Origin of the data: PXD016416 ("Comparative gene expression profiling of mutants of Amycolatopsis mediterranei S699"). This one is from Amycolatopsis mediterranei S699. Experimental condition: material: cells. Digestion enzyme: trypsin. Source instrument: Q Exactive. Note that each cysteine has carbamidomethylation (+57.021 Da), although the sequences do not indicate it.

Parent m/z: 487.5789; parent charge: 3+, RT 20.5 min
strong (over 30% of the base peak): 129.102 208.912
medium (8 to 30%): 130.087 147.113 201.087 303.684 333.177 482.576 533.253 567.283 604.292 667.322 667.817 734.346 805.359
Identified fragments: 147.113 is y1; 333.177 is y3; 533.253 is y5; 604.292 is y6; 129.102 is y1-H2O; 130.087 is y1-NH3
Proposed peptide: KAEAEKAEAAEGEK [0.90]
Explained intensity: 50%
Protein match: Small ribosomal subunit protein bS16 (rpsP, A0A9R0NTQ6)
Protein positions: 132-145
Precursor neutral mass: 1459.715 Da
Order not fixed by the main ion series: K1-E8, A10-E11, G12-E13